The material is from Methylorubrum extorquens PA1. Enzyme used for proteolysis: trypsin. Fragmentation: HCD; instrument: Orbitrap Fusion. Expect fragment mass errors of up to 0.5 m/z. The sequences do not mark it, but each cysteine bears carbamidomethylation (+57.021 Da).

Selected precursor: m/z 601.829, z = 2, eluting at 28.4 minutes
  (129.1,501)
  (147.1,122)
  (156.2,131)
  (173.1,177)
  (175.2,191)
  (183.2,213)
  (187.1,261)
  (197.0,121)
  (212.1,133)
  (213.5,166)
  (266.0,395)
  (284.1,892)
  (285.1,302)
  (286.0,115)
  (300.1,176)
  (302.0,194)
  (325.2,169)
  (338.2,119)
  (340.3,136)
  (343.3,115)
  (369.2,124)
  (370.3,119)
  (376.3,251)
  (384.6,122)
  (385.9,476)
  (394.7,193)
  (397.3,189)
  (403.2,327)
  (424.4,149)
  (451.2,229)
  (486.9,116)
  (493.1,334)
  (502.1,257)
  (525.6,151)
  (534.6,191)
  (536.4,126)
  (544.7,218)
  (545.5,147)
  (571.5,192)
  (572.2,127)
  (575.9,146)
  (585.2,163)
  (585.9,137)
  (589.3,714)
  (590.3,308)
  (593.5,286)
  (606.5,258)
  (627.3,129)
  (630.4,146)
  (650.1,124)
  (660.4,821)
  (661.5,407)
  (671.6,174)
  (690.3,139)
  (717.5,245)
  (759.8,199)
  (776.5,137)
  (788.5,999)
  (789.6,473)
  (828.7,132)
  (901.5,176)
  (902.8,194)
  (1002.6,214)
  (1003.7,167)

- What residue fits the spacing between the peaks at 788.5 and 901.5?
  Observed difference: 113.0. Matching residue: leucine or isoleucine (L/I). Residue mass: 113.1.

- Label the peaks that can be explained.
  175.2 y1, 403.2 y4, 589.3 y6, 660.4 y7, 788.5 y8, 901.5 y9, 451.2 y9^2+, 1002.6 y10, 302.0 b3, 183.2 b2-H2O, 284.1 b3-H2O, 397.3 b4-H2O, 173.1 a2, 502.1 y5 or y10^2+, 590.3 y6 isotope, 661.5 y7 isotope, 789.6 y8 isotope, 1003.7 y10 isotope

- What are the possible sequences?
    VTTIQASVGNGR (0.99)

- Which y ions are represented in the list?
  y1, y4, y6, y7, y8, y9 and y10.

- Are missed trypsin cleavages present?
  It has none.

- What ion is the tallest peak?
  The ion y8 gives the peak at m/z 788.5; it corresponds to the last 8 residues (QASVGNGR), charge 1+.